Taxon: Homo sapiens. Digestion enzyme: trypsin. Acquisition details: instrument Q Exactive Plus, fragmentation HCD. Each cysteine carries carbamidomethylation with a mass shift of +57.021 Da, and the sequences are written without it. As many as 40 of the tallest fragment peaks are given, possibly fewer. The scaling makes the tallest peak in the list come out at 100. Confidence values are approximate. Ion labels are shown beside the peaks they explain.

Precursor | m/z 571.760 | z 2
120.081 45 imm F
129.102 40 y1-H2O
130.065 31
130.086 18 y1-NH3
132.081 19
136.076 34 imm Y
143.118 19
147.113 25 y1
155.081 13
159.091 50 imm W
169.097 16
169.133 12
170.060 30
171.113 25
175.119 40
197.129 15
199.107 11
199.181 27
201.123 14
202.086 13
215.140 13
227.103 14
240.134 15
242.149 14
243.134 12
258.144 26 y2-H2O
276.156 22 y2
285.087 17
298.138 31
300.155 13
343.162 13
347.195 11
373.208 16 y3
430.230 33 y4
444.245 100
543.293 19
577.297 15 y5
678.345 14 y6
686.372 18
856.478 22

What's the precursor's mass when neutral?
First m/z − 1.00728, then × 2: 1141.505 Da.

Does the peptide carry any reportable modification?
None.

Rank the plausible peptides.
WDYTFGPEK (high, 99%)

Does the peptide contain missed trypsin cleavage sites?
No site was missed.

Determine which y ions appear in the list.
y1, y2, y3, y4, y5 and y6.

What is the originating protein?
Actin-related protein 2 (ACTR2, P61160), residues 89 to 97.